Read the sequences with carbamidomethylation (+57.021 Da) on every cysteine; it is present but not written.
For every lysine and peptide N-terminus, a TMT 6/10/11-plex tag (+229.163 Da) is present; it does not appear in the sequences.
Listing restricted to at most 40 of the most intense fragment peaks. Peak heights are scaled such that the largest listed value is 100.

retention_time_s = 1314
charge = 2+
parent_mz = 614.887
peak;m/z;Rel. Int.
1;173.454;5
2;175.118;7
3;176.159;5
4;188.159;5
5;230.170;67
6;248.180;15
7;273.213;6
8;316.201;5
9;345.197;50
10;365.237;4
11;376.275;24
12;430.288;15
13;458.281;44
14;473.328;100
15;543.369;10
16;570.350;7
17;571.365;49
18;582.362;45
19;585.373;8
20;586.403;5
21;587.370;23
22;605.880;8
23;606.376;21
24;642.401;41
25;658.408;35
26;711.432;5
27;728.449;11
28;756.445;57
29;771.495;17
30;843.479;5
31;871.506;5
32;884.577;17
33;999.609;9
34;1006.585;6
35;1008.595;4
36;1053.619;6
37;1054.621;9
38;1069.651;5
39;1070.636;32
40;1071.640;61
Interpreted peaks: y1 +K = 376.275 | y2 +P = 473.328 | y3 +N = 587.370 | y4 +A = 658.408 | y5 +L = 771.495 | y6 +L = 884.577 | b1 +D = 345.197 | b2 +L = 458.281 | b3 +L = 571.365 | b4 +A = 642.401 | b5 +N = 756.445 | a2 = 430.288 | a3 = 543.369 | a5 = 728.449 | parent-18^2 = 605.880 | parent-17^2 = 606.376 | whole tag = 230.170
Ranking: {"DLLANPK": "99%"}
PTMs: only the fixed ones; Chemical formula: C50[13C]8H99N11[15N]2O15; Monoisotopic mass: 1227.7593 Da; Intensity explained: 69%; Order not shown by the fragments: none

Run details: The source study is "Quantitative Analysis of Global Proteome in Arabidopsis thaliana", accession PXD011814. The sample under study is from Arabidopsis thaliana. Sample conditions: material: seedling. Proteins were digested with trypsin. The mass spectrometer used was Q Exactive, with HCD as the fragmentation method.